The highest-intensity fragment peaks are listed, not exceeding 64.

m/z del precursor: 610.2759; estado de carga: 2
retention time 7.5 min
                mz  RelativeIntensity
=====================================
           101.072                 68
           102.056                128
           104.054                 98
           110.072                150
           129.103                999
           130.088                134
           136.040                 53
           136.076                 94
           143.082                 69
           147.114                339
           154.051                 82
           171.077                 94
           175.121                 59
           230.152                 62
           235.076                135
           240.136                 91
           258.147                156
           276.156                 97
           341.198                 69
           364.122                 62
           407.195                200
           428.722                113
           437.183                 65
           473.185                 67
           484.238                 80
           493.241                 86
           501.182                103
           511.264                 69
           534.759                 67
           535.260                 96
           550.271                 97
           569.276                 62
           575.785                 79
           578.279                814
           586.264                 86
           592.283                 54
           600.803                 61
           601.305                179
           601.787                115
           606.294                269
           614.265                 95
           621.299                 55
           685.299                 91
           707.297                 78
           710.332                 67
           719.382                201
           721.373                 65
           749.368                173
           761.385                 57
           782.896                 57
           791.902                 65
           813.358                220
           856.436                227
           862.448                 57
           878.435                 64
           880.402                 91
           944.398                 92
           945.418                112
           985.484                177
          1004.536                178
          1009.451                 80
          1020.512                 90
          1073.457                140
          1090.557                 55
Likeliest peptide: SM[Oxidation]EHLAQMEK, high
Precursor mass error: -0.0 ppm
Source protein: Bifunctional purine biosynthesis protein PurH (purH, A0A8S0VWK8)
Position in protein: 79-88
Protein's organism: Acididesulfobacillus acetoxydans
Observed mass: 1218.537 Da
Fragment matches:
101.072: immonium Q
102.056: immonium E
104.054: immonium M
110.072: immonium H
129.103: y1-H2O
130.088: y1-NH3
147.114: y1
171.077: b2-CH4SO
235.076: b2
258.147: y2-H2O
276.156: y2
364.122: b3
407.195: y3
428.722: y7++
437.183: b4-CH4SO
473.185: a4
484.238: y8-H2O++
493.241: y8++
501.182: b4
535.260: y4
578.279: precursor-CH4SO++
606.294: y5
614.265: b5
621.299: b6-CH4SO
685.299: b6
719.382: y6
813.358: b7
856.436: y7
880.402: b8-CH4SO
944.398: b8
985.484: y8
1009.451: b9-CH4SO
1073.457: b9

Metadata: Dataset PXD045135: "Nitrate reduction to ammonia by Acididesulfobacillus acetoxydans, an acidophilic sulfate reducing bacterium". Sampled organism(s): Acididesulfobacillus acetoxydans. Recorded for this sample: strain: DSM 29876; material: cells; medium: anoxic basal medium with glycerol and yeast extract; time: mid-exponential phase; treatment: nitrate as electron acceptor (20 mM nitrate). Proteins were subjected to digestion with trypsin. Spectra were recorded on Orbitrap Exploris 480 using HCD fragmentation.